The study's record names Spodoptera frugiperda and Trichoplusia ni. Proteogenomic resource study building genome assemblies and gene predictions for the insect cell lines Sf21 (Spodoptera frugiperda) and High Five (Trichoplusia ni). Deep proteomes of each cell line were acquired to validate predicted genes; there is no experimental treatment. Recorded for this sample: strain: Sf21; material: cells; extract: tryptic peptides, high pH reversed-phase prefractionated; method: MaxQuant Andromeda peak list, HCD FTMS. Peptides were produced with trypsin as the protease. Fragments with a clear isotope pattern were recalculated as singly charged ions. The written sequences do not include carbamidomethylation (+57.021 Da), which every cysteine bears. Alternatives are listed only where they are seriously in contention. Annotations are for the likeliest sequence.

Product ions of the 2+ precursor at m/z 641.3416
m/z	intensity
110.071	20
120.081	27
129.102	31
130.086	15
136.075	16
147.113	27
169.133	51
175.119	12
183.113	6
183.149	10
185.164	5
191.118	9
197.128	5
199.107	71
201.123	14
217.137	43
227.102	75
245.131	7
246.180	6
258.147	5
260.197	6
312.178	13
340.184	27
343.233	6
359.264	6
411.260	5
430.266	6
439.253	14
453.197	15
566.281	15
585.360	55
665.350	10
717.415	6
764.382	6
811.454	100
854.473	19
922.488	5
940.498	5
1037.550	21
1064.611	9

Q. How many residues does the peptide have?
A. The peptide has 11 residues.

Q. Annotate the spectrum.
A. 147.113 y1, 246.180 y2, 359.264 y3, 585.360 y5, 811.454 y7, 940.498 y8, 1037.550 y9, 245.131 b2, 129.102 y1-18, 130.086 y1-17, 922.488 y8-18, 217.137 a2, 340.184 internal PEI, 439.253 internal PEIV, 453.197 internal PEPE, 566.281 internal PEPEI, 665.350 internal PEPEIV

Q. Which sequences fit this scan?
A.
- IMPEPEPEIVK	99%

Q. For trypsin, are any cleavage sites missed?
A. No missed cleavages.

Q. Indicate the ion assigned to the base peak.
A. Ion y7 is the peak at m/z 811.454: the last 7 residues (PEPEIVK), charge 1+.

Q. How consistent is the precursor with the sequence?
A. Calc. m/z 641.3416, error 0.0 ppm.

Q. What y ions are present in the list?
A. y1, y2, y3, y5, y7, y8 and y9.